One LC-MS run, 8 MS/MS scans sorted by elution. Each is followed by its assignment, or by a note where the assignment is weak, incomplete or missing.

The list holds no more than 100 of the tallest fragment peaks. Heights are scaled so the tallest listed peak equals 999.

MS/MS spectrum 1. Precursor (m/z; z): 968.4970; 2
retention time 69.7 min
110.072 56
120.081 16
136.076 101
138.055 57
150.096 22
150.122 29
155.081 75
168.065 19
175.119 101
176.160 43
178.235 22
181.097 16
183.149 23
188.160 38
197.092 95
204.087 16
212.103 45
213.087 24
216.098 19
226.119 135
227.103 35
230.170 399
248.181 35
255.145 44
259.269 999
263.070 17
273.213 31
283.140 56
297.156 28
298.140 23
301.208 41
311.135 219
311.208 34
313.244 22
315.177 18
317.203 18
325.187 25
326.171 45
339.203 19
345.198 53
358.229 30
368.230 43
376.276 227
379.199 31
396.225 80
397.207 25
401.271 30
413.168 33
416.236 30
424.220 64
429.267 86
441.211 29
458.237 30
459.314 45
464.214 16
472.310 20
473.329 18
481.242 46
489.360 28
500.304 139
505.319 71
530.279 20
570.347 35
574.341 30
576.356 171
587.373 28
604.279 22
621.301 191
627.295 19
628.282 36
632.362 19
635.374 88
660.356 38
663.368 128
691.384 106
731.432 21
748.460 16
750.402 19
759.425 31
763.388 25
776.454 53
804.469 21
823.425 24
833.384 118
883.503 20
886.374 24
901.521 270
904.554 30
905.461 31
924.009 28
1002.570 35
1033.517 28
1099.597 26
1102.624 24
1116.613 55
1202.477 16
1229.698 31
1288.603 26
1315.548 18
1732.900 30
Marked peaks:
m/z 136.076: immonium Y
m/z 175.119: y1
m/z 230.170: cleaved tag
m/z 273.213: a1
m/z 301.208: b1
m/z 358.229: b2
m/z 401.271: a3
m/z 429.267: b3
m/z 441.211: y4-NH3
m/z 458.237: y4
m/z 472.310: a4
m/z 500.304: b4
m/z 604.279: y5-NH3
m/z 621.301: y5
m/z 635.374: a5
m/z 663.368: b5
m/z 748.460: a6
m/z 776.454: b6
m/z 833.384: y7
Proposed peptide: [+229.1629]-AGAAYLPLDPDYPADR picked at isotope +2
Confidence: 99%
Elemental formula: C85[13C]4H133N20[15N]O27; Share of listed intensity explained: 27%; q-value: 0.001; Organism: Bacillus subtilis

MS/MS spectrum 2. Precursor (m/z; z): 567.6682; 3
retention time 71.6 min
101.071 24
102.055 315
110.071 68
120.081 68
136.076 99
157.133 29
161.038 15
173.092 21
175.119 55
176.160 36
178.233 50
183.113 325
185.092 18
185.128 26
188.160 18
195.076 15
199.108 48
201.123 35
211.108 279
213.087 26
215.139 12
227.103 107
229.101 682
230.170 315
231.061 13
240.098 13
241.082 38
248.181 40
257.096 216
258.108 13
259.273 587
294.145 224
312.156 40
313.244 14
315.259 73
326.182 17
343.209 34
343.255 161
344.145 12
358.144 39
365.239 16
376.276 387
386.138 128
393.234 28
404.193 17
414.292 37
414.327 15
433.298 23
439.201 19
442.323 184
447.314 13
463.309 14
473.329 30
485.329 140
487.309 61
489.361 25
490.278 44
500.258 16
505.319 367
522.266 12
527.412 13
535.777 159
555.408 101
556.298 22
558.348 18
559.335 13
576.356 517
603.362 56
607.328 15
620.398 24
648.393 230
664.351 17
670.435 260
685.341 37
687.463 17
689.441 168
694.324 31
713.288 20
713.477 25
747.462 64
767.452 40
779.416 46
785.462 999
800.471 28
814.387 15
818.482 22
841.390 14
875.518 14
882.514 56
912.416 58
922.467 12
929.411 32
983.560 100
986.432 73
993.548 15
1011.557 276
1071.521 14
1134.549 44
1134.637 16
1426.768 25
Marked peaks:
m/z 102.055: immonium E
m/z 230.170: cleaved tag
m/z 315.259: a1
m/z 343.255: b1
m/z 344.145: int LDD
m/z 376.276: y1
m/z 414.327: a2
m/z 442.323: b2
m/z 487.309: y2-H2O
m/z 505.319: y2
m/z 527.412: a3
m/z 555.408: b3
m/z 558.348: y3-H2O
m/z 559.335: y3-NH3
m/z 576.356: y3
m/z 670.435: b4
m/z 689.441: y4
m/z 767.452: b5-H2O
m/z 785.462: b5
m/z 800.471: y5-H2O
m/z 818.482: y5
m/z 882.514: b6
m/z 983.560: a7
m/z 993.548: b7-H2O
m/z 1011.557: b7
Proposed peptide: [+229.1629]-IVLDDPELAEK[+229.1629] picked at isotope +1
Confidence: 99%
Elemental formula: C71[13C]8H132N14[15N]2O24; Share of listed intensity explained: 48%; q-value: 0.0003; Organism: Bacillus subtilis

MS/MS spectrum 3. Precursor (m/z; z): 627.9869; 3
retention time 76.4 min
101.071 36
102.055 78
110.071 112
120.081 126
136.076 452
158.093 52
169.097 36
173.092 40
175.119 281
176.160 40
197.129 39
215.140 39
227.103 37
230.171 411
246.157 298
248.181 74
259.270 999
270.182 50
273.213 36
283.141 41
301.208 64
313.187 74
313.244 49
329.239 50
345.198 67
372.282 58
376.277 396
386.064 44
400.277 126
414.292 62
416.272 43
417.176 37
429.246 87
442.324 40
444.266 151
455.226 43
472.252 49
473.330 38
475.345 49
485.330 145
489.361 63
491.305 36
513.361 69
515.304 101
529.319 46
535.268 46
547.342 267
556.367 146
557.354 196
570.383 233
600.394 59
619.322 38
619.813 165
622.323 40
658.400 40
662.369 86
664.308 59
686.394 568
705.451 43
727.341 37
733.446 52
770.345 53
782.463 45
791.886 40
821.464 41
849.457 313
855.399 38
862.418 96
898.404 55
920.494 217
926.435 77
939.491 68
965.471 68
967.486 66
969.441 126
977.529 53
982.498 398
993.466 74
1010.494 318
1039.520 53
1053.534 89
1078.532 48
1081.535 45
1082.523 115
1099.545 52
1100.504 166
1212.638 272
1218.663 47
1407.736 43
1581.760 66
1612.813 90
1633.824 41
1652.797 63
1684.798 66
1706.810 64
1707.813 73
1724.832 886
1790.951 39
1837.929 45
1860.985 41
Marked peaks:
m/z 102.055: immonium E
m/z 158.093: y1-NH3
m/z 175.119: y1
m/z 230.171: cleaved tag
m/z 273.213: a1
m/z 301.208: b1
m/z 414.292: b2
m/z 485.330: b3
m/z 535.268: y4
m/z 556.367: b4
m/z 664.308: y5
m/z 782.463: b6
m/z 1100.504: y9
m/z 1218.663: b10
m/z 1581.760: y14
Proposed peptide: [+229.1629]-ALAAPETALEESLC[+57.0215]R + a sodium ion in place of a proton (+21.982 Da) (site open)
Confidence: 40%

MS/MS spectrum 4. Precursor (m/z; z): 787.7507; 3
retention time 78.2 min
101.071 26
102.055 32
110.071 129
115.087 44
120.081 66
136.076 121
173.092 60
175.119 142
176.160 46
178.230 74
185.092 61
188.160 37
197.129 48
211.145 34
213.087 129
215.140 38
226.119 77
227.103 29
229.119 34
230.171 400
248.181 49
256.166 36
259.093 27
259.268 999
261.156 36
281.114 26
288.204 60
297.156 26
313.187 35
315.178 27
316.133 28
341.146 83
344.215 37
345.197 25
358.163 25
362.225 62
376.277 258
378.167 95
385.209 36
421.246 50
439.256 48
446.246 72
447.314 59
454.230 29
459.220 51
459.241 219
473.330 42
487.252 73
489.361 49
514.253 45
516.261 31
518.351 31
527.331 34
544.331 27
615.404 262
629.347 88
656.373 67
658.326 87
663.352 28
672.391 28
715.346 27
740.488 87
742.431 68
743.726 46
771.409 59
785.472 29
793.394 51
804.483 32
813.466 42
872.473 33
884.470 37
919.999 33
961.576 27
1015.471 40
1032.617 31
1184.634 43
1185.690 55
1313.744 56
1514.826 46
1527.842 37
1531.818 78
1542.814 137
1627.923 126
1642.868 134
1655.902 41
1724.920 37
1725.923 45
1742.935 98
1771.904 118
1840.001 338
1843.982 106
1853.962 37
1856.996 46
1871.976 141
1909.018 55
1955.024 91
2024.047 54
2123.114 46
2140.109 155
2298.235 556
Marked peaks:
m/z 102.055: immonium E
m/z 175.119: y1
m/z 230.171: cleaved tag
m/z 344.215: b1
m/z 459.241: b2
m/z 516.261: b3
m/z 527.331: y5-CH4SO
m/z 629.347: b4
m/z 656.373: y6-CH4SO
m/z 742.431: b5
m/z 785.472: a6
m/z 813.466: b6
m/z 1015.471: y9-CH4SO
m/z 2024.047: b17-CH4SO
m/z 2123.114: b18-CH4SO
Proposed peptide: [+229.1629]-NN[+0.9840]GLIALSLREDDELM[+15.9949]GVR
Confidence: 45%

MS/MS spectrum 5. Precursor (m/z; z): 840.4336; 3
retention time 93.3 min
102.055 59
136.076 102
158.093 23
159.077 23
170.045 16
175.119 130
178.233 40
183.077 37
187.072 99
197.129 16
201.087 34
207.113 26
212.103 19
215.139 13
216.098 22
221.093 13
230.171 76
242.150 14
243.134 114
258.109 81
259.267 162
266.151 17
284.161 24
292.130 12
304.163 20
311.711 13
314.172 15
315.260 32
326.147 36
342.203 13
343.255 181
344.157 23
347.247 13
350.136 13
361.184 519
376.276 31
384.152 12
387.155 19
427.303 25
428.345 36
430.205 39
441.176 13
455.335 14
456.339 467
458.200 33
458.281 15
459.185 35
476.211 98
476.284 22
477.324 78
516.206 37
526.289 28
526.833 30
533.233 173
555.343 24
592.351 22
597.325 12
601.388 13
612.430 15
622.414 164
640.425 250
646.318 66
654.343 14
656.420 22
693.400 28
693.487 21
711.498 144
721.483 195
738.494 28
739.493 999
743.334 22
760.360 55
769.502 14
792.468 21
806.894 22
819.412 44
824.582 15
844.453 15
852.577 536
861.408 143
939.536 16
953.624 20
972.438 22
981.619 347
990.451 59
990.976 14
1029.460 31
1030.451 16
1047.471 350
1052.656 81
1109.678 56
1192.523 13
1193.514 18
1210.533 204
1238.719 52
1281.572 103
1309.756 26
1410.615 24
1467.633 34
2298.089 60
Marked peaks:
m/z 102.055: immonium E
m/z 136.076: immonium Y
m/z 158.093: y1-NH3
m/z 159.077: int GE-CO
m/z 175.119: y1
m/z 183.077: int EA-H2O
m/z 187.072: int GE
m/z 201.087: int EA
m/z 215.139: int LE-CO
m/z 216.098: int TN
m/z 221.093: int YG
m/z 230.171: cleaved tag
m/z 243.134: int LE
m/z 258.109: int EAG
m/z 266.151: int PSV-H2O
m/z 284.161: int PSV
m/z 292.130: int AYG
m/z 304.163: y2
m/z 314.172: int LEA
m/z 315.260: a1
m/z 342.203: int VLE
m/z 343.255: b1
m/z 344.157: y3-NH3
m/z 350.136: int YGE
m/z 361.184: y3
m/z 428.345: a2
m/z 456.339: b2
m/z 458.200: y4-H2O
m/z 459.185: y4-NH3
m/z 476.211: y4
m/z 516.206: y5-NH3
m/z 526.289: int PSVLE
m/z 533.233: y5
m/z 597.325: int PSVLEA
m/z 612.430: a4
m/z 622.414: b4-H2O
m/z 640.425: b4
m/z 646.318: y6
m/z 711.498: a5
m/z 721.483: b5-H2O
m/z 739.493: b5
m/z 743.334: y7-NH3
m/z 760.360: y7
m/z 824.582: a6
m/z 852.577: b6
m/z 861.408: y8
m/z 953.624: a7
m/z 972.438: y9-H2O
m/z 981.619: b7
m/z 990.451: y9
m/z 1029.460: y10-H2O
m/z 1030.451: y10-NH3
m/z 1047.471: y10
m/z 1052.656: b8
m/z 1109.678: b9
m/z 1192.523: y11-H2O
m/z 1193.514: y11-NH3
m/z 1210.533: y11
m/z 1238.719: b10
m/z 1281.572: y12
m/z 1309.756: b11
m/z 1410.615: y13
m/z 1467.633: y14
Proposed peptide: [+229.1629]-LIPSVLEAGEAYGETNIGN[+0.9840]GER
Confidence: 99%
Elemental formula: C106[13C]4H176N27[15N]O39; Share of listed intensity explained: 87%; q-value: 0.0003; Organism: Bacillus subtilis

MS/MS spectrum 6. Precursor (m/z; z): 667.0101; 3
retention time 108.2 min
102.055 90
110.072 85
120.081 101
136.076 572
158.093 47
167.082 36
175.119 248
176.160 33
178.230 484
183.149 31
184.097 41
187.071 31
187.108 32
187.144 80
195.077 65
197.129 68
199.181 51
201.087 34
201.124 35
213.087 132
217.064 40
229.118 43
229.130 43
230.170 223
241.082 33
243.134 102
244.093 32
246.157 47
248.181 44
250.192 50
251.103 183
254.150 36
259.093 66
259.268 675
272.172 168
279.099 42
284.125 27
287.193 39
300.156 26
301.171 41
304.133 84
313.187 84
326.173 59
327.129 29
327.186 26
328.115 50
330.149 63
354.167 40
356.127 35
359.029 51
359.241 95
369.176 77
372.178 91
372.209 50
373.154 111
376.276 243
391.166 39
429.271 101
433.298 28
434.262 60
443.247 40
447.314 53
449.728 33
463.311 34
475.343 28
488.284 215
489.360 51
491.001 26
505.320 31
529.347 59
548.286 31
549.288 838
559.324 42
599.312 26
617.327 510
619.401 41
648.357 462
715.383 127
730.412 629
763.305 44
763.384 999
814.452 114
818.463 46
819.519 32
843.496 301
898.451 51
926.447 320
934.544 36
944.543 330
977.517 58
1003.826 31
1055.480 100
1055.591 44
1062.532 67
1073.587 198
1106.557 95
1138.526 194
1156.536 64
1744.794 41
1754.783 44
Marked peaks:
m/z 102.055: immonium E
m/z 120.081: immonium F
m/z 136.076: immonium Y
m/z 158.093: y1-NH3
m/z 175.119: y1
m/z 229.130: y2-NH3
m/z 230.170: cleaved tag
m/z 241.082: int EE-H2O
m/z 243.134: int IE
m/z 246.157: y2
m/z 251.103: int N[+0.9840]Y-CO
m/z 259.093: int EE
m/z 279.099: int N[+0.9840]Y
m/z 287.193: b1
m/z 354.167: int IEE-H2O
m/z 359.241: y3
m/z 372.178: int IEE
m/z 434.262: b2
m/z 488.284: y4
m/z 549.288: b3
m/z 599.312: y5-H2O
m/z 617.327: y5
m/z 648.357: b4
m/z 730.412: y6
m/z 763.384: b5
m/z 843.496: y7
m/z 898.451: a6
m/z 926.447: b6
m/z 944.543: y8
m/z 1073.587: y9
m/z 1138.526: b8-H2O
m/z 1156.536: b8
Proposed peptide: [+229.1629]-GFDVN[+0.9840]YETLIEEIAR
Confidence: 99%
Elemental formula: C87[13C]4H140N19[15N]O30; Share of listed intensity explained: 60%; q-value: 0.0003; Organism: Bacillus subtilis

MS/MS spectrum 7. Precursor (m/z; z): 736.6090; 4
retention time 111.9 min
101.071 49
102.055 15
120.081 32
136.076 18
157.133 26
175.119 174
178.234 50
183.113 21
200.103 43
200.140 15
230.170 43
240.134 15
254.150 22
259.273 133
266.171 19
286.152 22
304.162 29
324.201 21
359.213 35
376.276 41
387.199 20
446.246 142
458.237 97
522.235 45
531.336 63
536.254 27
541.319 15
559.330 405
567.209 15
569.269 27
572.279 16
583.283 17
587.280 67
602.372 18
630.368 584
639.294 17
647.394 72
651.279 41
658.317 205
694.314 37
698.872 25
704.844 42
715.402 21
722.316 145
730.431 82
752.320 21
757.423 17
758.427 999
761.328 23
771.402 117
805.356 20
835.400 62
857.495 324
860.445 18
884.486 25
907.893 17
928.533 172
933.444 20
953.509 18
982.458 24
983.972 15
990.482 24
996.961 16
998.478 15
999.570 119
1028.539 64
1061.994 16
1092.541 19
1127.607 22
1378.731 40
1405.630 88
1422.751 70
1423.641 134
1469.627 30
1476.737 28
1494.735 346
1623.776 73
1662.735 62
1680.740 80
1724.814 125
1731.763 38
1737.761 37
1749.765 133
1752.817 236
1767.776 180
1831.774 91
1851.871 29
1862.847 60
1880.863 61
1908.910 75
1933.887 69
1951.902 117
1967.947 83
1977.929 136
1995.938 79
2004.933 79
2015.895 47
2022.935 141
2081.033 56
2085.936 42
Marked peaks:
m/z 101.071: immonium Q
m/z 102.055: immonium E
m/z 175.119: y1
m/z 200.103: int AQ
m/z 230.170: cleaved tag
m/z 286.152: y2-H2O
m/z 304.162: y2
m/z 359.213: b1
m/z 387.199: y3-CH4SO
m/z 446.246: b2
m/z 458.237: y4-CH4SO
m/z 522.235: y4
m/z 531.336: a3
m/z 541.319: b3-H2O
m/z 559.330: b3
m/z 587.280: y5-CH4SO
m/z 602.372: a4
m/z 630.368: b4
m/z 651.279: y5
m/z 658.317: y6-CH4SO
m/z 722.316: y6
m/z 730.431: a5
m/z 758.427: b5
m/z 771.402: y7-CH4SO
m/z 835.400: y7
m/z 857.495: b6
m/z 884.486: y8-CH4SO
m/z 928.533: b7
m/z 999.570: b8
m/z 1028.539: y10-CH4SO
m/z 1092.541: y10
m/z 1127.607: y11-CH4SO
m/z 1476.737: b13-H2O
m/z 1494.735: b13
m/z 1623.776: b14
m/z 1680.740: y16-CH4SO
m/z 1724.814: a15
m/z 1752.817: b15
m/z 1767.776: y17-CH4SO
m/z 1831.774: y17
m/z 1880.863: y18-CH4SO
m/z 1908.910: b17
m/z 1951.902: y19-CH4SO
m/z 1967.947: a18
m/z 1977.929: b18-H2O
m/z 1995.938: b18
m/z 2015.895: y19
m/z 2022.935: y20-CH4SO
Proposed peptide: [+229.1629]-ESIAQVAAISAADEEVGSLIAEAM[+15.9949]ER and a calcium ion in place of two protons (+37.947 Da), position not fixed by the fragments
Confidence: 90%

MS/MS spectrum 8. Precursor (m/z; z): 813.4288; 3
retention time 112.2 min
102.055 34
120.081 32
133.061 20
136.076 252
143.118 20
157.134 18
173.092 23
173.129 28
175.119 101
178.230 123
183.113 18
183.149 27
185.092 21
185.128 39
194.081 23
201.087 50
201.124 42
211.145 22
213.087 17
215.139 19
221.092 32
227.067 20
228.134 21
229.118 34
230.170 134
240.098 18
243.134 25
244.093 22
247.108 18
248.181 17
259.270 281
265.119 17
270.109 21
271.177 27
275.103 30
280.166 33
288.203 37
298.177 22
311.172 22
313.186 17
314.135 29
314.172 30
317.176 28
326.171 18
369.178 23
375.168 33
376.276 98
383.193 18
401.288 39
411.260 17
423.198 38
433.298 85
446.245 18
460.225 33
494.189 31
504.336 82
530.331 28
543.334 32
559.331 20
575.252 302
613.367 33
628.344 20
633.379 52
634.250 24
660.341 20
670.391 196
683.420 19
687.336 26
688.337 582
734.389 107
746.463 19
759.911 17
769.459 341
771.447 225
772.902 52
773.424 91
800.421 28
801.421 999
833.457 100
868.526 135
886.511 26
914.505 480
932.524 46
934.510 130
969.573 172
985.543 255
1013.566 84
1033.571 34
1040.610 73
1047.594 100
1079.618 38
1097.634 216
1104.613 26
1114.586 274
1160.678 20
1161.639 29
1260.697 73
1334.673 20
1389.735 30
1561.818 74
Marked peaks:
m/z 102.055: immonium E
m/z 136.076: immonium Y
m/z 157.134: int LA-CO
m/z 173.092: int AT
m/z 173.129: int TV-CO
m/z 175.119: y1
m/z 183.113: int TV-H2O
m/z 185.128: int LA
m/z 201.087: int AE
m/z 201.124: int TV
m/z 215.139: int EI-CO
m/z 221.092: int YG
m/z 229.118: int DL
m/z 230.170: cleaved tag
m/z 243.134: int EI
m/z 271.177: y2-NH3
m/z 288.203: y2
m/z 314.172: int LAE
m/z 401.288: y3
m/z 460.225: b2
m/z 530.331: y4
m/z 575.252: b3
m/z 613.367: y5-CH4SO
m/z 660.341: y5-NH3
m/z 670.391: y6-CH4SO
m/z 688.337: b4
m/z 734.389: y6
m/z 769.459: y7-CH4SO
m/z 773.424: a5
m/z 801.421: b5
m/z 833.457: y7
m/z 868.526: y8-CH4SO
m/z 886.511: a6
m/z 914.505: b6
m/z 932.524: y8
m/z 969.573: y9-CH4SO
m/z 985.543: b7
m/z 1033.571: y9
m/z 1040.610: y10-CH4SO
m/z 1097.634: y11-CH4SO
m/z 1104.613: y10
m/z 1114.586: b8
m/z 1161.639: y11
m/z 1260.697: y12-CH4SO
m/z 1334.673: b10
m/z 1389.735: y13-CH4SO
Proposed peptide: [+229.1629]-DDDLILAEYGATVVGM[+15.9949]EILR
Confidence: 99%
Elemental formula: C104[13C]4H177N24[15N]O36S; Share of listed intensity explained: 71%; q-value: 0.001; Organism: Bacillus subtilis

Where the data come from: The sample was obtained from Bacillus subtilis PY79. Sample conditions: strain: PY79; material: mature spores; extract: high pH reversed-phase peptide fraction; fraction: 2. Proteolysis was carried out with trypsin. The instrument used was Orbitrap Fusion.